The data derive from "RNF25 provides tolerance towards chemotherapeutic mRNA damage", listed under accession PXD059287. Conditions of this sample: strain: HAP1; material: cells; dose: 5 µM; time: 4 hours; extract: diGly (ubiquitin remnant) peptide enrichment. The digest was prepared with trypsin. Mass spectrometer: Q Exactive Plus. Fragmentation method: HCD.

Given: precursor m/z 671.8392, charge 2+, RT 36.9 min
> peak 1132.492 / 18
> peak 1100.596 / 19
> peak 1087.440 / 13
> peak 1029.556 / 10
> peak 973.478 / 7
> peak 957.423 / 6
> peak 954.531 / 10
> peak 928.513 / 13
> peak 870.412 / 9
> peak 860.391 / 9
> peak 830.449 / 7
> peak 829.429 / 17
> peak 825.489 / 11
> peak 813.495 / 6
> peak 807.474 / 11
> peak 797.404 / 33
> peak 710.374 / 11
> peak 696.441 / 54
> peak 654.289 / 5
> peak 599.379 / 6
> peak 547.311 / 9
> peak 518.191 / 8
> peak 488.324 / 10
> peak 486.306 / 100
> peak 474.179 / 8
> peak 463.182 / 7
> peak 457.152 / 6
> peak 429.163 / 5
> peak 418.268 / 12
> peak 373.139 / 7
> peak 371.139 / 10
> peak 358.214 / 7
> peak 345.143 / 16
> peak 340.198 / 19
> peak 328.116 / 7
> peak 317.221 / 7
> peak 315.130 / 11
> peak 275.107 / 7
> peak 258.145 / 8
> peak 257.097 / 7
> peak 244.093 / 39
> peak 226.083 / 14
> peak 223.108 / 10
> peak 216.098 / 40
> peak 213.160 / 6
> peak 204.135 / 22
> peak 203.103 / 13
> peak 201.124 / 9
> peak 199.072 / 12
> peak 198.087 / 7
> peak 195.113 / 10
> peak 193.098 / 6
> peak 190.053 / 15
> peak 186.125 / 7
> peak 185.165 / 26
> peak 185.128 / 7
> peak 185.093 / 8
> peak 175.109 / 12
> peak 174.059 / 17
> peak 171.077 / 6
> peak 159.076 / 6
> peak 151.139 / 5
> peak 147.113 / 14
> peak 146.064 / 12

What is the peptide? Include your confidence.
(ac)-MTNEEPLPK(gg)K
Conf.: confident

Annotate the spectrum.
a1	146.064
y1	147.113
b1	174.059
b2-H2O	257.097
b2	275.107
int TNE	345.143
b3-H2O	371.139
int NEE	373.139
y3	486.306
b4	518.191
y5	696.441
y6-H2O	807.474
y6	825.489
y7	954.531

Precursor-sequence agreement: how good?
Computed m/z 671.8372, giving +3.0 ppm error.